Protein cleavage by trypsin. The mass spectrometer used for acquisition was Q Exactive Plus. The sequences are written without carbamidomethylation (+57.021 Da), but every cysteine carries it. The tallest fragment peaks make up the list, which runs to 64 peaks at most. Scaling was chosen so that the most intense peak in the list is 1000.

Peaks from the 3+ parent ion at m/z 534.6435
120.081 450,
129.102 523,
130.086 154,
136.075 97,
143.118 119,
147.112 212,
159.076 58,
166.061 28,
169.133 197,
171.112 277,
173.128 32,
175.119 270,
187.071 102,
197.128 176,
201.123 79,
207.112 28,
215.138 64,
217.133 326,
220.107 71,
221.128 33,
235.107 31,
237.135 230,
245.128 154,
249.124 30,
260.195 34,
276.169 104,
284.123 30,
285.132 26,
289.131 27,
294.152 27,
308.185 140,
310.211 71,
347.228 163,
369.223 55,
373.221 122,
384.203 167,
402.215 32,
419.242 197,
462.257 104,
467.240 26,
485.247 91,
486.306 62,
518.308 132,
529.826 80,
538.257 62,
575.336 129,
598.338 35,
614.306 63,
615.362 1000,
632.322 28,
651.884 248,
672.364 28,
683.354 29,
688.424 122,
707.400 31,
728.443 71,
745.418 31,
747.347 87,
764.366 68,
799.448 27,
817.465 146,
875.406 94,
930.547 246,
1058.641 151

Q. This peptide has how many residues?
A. It contains 14 residues.

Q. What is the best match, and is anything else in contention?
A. IGEPFKLEILDSIK (0.99)

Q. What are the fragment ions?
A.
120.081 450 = immonium F,
129.102 523 = y1-H2O,
130.086 154 = y1-NH3,
136.075 97 = n/a,
143.118 119 = a2,
147.112 212 = y1,
159.076 58 = n/a,
166.061 28 = n/a,
169.133 197 = n/a,
171.112 277 = b2,
173.128 32 = n/a,
175.119 270 = n/a,
187.071 102 = n/a,
197.128 176 = n/a,
201.123 79 = n/a,
207.112 28 = n/a,
215.138 64 = n/a,
217.133 326 = n/a,
220.107 71 = n/a,
221.128 33 = n/a,
235.107 31 = n/a,
237.135 230 = n/a,
245.128 154 = n/a,
249.124 30 = n/a,
260.195 34 = y2,
276.169 104 = n/a,
284.123 30 = GEP internal,
285.132 26 = n/a,
289.131 27 = n/a,
294.152 27 = n/a,
308.185 140 = n/a,
310.211 71 = n/a,
347.228 163 = y3,
369.223 55 = n/a,
373.221 122 = PFK internal,
384.203 167 = n/a,
402.215 32 = n/a,
419.242 197 = n/a,
462.257 104 = y4,
467.240 26 = n/a,
485.247 91 = n/a,
486.306 62 = PFKL internal,
518.308 132 = n/a,
529.826 80 = y9 2+,
538.257 62 = n/a,
575.336 129 = y5,
598.338 35 = n/a,
614.306 63 = n/a,
615.362 1000 = n/a,
632.322 28 = n/a,
651.884 248 = y11 2+,
672.364 28 = b6,
683.354 29 = n/a,
688.424 122 = y6,
707.400 31 = y12-H2O 2+,
728.443 71 = n/a,
745.418 31 = n/a,
747.347 87 = n/a,
764.366 68 = n/a,
799.448 27 = y7-H2O,
817.465 146 = y7,
875.406 94 = n/a,
930.547 246 = y8,
1058.641 151 = y9

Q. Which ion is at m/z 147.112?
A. m/z 147.112 corresponds to y1, i.e. the last residue (K), charge 1+.

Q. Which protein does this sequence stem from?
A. Threonyl/alanyl tRNA synthetase SAD domain-containing protein (PTTT1_LOCUS43738, A0A8J9TD54), residues 178 to 191.

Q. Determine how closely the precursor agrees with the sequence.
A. m/z (calc) = 534.6431; error = +0.7 ppm.

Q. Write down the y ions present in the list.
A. y1, y2, y3, y4, y5, y6, y7, y8, y9 and y11.